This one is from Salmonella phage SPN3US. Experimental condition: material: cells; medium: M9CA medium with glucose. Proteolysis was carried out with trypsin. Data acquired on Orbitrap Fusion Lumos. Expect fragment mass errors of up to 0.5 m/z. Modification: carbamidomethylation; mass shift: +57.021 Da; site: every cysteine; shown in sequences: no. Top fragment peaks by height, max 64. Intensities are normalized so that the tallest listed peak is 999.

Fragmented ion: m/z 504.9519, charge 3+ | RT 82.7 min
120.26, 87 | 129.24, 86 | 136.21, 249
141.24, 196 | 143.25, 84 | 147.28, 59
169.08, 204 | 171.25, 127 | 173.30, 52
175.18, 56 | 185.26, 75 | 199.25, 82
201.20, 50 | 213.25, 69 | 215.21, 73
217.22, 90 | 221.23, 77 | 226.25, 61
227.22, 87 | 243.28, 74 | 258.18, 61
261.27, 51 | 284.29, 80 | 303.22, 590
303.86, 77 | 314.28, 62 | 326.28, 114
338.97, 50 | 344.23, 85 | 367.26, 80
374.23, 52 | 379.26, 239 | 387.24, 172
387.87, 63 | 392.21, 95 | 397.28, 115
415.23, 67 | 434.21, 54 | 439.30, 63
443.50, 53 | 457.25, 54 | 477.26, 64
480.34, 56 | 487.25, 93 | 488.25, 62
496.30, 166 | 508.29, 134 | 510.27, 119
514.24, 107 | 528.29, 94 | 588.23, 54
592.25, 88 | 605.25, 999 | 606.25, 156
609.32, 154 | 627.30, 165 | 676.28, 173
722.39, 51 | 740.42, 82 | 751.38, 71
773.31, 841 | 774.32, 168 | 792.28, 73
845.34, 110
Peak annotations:
| m/z | ion |
|---|---|
| 175.18 | y1 |
| 379.26 | y3 |
| 508.29 | y4 |
| 605.25 | y5 |
| 303.22 | y5++ |
| 676.28 | y6 |
| 773.31 | y7 |
| 387.24 | y7++ |
| 284.29 | b3 |
| 514.24 | b5 |
| 627.30 | b6 |
| 740.42 | b7 |
| 588.23 | y5-NH3 |
| 496.30 | b5-H2O |
| 609.32 | b6-H2O |
| 722.39 | b7-H2O |
| 606.25 | y5 iso1 |
| 774.32 | y7 iso1 |
Leading candidate: VALETLLPAPEFGR - 0.99
Theoretical neutral mass: 1511.8348 Da; Error: -0.6 ppm; Share of listed intensity explained: 53%; Backbone bonds with an ion: 9 of 13; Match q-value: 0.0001; Order not shown by the fragments: V1-L3, E4-T5, F12-G13